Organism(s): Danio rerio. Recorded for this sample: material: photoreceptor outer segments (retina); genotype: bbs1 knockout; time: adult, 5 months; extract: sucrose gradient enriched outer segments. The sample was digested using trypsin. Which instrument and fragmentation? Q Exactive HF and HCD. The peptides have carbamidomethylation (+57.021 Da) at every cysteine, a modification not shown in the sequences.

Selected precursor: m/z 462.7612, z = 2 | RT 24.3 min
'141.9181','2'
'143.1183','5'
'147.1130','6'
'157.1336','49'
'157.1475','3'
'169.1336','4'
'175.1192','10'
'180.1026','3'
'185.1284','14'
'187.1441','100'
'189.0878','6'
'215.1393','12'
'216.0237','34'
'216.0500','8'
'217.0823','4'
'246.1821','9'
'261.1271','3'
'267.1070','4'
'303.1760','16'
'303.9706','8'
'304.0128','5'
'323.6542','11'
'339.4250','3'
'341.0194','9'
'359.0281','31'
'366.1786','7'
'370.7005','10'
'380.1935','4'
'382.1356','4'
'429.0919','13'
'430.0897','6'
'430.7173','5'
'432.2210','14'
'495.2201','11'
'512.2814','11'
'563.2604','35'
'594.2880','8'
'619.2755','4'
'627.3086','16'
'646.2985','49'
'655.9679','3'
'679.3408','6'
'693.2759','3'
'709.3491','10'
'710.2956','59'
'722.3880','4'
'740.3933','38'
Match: AIIDHEVK (0.99)
Molecular formula: C41H69N11O13
Precursor error: +0.2 ppm
Explained intensity: 27%
Backbone bonds with an ion: 5 of 7
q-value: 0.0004
Protein match: Acyl-protein thioesterase 2 isoform X1 (lypla2, A0AC58HXN1)
Observed mass: 923.508 Da
Annotation:
147.1130 y1
157.1336 a2
185.1284 b2
246.1821 y2
366.1786 internal IDH
370.7005 y6++
382.1356 internal DHE
495.2201 internal IDHE
512.2814 y4
627.3086 y5
679.3408 b6
722.3880 y6-H2O
740.3933 y6